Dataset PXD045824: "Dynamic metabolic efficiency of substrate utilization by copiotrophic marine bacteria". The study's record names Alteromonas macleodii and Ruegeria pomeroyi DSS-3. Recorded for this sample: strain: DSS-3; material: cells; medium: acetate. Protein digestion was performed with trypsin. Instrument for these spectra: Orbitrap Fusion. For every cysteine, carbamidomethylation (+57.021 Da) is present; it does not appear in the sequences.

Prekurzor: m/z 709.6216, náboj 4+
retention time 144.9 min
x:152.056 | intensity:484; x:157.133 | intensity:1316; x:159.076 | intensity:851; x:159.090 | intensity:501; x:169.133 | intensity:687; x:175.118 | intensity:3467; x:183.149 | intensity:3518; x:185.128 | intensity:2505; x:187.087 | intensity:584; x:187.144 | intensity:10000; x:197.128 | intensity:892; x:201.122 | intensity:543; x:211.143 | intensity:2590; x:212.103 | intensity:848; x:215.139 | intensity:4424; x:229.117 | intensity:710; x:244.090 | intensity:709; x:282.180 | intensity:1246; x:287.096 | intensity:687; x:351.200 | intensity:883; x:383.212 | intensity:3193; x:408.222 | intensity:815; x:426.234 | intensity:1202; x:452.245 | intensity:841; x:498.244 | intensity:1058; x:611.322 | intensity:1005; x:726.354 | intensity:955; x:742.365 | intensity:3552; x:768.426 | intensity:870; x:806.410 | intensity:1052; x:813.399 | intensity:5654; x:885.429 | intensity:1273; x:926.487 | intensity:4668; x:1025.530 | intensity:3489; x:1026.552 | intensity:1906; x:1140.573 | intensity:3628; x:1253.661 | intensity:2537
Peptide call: TIASAITGAPIASAGNDALDVLAMLDHAR - probable, 90%
Molecular formula: C121H203N35O41S; Calculated mass: 2834.4596 Da; Intensity explained: 85%; Bonds covered: 11 of 28; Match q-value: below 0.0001; Protein: Phenylacetic acid degradation protein PaaZ (paaZ, Q5LVG7); Protein positions: 23-51; Protein's organism: Ruegeria pomeroyi; Measured neutral mass: 2834.457 Da; Order not fixed by the main ion series: T1-I2, A3-A9, P10-A18, D20-V21, H27-A28
Peaks accounted for: 175.12 (y_1) | 383.21 (y_3) | 498.24 (y_4) | 611.32 (y_5) | 742.37 (y_6) | 813.40 (y_7) | 926.49 (y_8) | 1140.57 (y_10) | 1253.66 (y_11) | 1025.53 (y_20 2+) | 215.14 (b_2) | 197.13 (b_2-H2O) | 426.23 (b_5-H2O) | 768.43 (b_9-H2O) | 187.14 (a_2) | 157.13 (int. IA-CO) | 159.08 (int. AS) | 183.15 (int. PI-CO) | 185.13 (int. IA) | 201.12 (int. LD-CO) | 211.14 (int. PI) | 229.12 (int. LD) | 282.18 (int. API) | 287.10 (int. GND)